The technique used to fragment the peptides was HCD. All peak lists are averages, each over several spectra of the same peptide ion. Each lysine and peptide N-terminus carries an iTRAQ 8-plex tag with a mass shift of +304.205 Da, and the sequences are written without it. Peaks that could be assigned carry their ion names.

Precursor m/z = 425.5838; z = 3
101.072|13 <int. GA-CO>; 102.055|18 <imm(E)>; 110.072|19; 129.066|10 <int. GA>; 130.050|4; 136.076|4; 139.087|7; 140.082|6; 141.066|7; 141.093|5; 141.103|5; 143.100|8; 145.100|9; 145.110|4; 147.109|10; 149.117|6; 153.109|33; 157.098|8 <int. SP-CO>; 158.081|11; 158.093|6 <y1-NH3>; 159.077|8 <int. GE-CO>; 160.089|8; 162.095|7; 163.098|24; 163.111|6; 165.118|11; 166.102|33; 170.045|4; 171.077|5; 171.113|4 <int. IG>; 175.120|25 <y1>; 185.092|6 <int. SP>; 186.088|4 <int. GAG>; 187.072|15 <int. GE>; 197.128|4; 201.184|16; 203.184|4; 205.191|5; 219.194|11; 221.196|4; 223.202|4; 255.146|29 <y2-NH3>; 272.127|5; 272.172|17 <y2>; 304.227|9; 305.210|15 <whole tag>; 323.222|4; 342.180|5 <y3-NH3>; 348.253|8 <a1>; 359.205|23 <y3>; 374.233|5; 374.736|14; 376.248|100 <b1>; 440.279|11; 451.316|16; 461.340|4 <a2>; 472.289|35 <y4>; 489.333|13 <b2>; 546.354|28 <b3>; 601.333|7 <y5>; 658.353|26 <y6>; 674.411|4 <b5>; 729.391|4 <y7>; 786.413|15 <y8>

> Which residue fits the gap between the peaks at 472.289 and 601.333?
Subtraction gives 129.044, which matches the residue mass of glutamate (E) (129.043).

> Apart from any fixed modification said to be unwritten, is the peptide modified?
No modifications to list.

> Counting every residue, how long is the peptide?
The peptide has 10 residues.

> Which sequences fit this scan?
#1 AIGAGELSPR (prob. 0.99)

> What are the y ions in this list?
y1, y2, y3, y4, y5, y6, y7 and y8.

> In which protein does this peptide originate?
Uncharacterized protein YfcL (yfcL, P64540), residues 64 to 73.

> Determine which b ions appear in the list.
b1, b2, b3 and b5.